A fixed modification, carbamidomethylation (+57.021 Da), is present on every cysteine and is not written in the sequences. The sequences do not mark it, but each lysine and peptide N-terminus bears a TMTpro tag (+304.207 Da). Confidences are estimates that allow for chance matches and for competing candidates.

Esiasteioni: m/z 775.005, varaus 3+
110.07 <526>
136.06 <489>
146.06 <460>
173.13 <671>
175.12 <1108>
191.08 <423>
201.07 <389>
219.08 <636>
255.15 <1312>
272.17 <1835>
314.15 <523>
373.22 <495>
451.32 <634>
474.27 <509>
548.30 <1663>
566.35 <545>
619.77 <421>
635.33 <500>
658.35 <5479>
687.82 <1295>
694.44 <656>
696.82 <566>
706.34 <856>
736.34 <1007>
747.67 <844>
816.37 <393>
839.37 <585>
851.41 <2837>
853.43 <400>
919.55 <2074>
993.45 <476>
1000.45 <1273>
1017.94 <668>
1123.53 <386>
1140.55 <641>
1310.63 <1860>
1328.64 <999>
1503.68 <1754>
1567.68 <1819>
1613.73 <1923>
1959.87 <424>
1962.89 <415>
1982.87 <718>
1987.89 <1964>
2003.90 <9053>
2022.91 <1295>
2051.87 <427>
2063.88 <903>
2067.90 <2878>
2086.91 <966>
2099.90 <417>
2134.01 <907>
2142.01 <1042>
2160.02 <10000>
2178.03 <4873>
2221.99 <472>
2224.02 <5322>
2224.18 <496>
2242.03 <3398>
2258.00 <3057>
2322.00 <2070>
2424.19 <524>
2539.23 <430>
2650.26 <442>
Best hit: AGDSTDM[Oxidation]SPCRS[Phospho]PSTTPR (0.98)
Monoisotopic mass: 2321.9942 Da; Bond coverage: 9 of 17; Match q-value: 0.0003
Peak annotations: 175.12 is y(1), 255.15 is y(2)-NH3, 272.17 is y(2), 373.22 is y(3), 474.27 is y(4), 548.30 is b(3), 619.77 is y(10)++, 635.33 is b(4), 658.35 is y(6), 687.82 is y(12)-H3PO4++, 839.37 is y(15)-H3PO4++, 851.41 is b(6), 1140.55 is y(10)-H3PO4, 1567.68 is b(12)-H3PO4

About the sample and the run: This sample is of Rattus norvegicus origin. Conditions of this sample: material: hippocampus; time: young adult (8 weeks old at start); extract: phosphopeptide enrichment; tmt mix: ethanol gavage and water gavage rats; fraction: 3. Protein cleavage by trypsin. Instrument | Q Exactive HF.